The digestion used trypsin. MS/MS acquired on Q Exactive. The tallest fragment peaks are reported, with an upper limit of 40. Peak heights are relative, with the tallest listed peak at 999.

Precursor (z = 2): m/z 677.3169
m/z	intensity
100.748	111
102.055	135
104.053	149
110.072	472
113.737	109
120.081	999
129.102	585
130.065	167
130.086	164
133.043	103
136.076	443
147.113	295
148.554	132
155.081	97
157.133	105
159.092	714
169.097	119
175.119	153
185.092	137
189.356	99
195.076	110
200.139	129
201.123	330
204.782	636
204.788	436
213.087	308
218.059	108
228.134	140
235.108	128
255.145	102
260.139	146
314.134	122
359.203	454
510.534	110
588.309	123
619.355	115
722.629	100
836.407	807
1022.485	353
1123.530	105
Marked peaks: a1 102.055; immonium F 120.081; immonium C(cam) 133.043; immonium W 159.092; y1 175.119; internal SP 185.092; internal IS 201.123; b2-18 213.087; internal C[Carbamidomethyl]G 218.059; y2-17 255.145; b3-18 314.134; y3 359.203; y5 619.355; y7 836.407; y8 1022.485; y9 1123.530
Peptide: ETTWC[Carbamidomethyl]GFISPR
Estimated probability: 0.99
Mods: carbamidomethylation on C5
Monoisotopic mass: 1352.6183 Da
Bond coverage: 6 of 10
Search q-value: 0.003
Observed mass: 1352.619 Da
Order taken from the database: E1-T2, C5-G6, F7-I8, S9-P10